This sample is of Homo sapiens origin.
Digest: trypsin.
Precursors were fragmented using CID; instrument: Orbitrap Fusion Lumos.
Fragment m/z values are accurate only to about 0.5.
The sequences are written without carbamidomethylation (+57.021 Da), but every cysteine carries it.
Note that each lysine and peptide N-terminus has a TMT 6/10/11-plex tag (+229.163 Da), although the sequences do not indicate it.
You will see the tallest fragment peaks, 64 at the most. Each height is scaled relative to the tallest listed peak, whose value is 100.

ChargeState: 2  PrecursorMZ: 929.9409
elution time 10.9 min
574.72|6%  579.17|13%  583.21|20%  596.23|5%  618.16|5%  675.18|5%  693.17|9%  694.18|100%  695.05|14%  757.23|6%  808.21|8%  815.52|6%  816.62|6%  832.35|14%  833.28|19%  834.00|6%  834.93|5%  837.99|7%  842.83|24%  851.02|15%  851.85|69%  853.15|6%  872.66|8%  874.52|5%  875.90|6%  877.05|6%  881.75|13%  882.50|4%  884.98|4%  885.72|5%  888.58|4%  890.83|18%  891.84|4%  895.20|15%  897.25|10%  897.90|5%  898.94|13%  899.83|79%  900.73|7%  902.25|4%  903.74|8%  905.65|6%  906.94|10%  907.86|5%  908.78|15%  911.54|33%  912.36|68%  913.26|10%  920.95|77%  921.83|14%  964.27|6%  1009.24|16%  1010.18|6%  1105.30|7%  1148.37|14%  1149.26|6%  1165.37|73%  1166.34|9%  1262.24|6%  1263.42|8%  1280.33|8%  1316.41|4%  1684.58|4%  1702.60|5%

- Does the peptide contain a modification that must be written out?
  None to report.

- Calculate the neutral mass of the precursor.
  Evaluating 2 × (m/z − 1.00728) gives 1857.867 Da.

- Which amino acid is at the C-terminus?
  Residue: arginine (R).

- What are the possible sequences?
  YGEDNRGYGGSQGGGR (very strong)

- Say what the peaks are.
  y(7) 618.16
y(8) 675.18
y(10) 895.20
y(12) 1165.37
y(12)^2+ 583.21
b(3) 579.17
b(4) 694.18
b(5) 808.21
b(6) 964.27
b(11)^2+ 693.17
b(15) 1684.58
b(15)^2+ 842.83
y(12)-NH3 1148.37
y(13)-NH3 1263.42
parent-H2O^2+ 920.95
b(4) isotope 695.05
y(12)-NH3 isotope 1149.26

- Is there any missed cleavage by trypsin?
  The count is 1, after R6.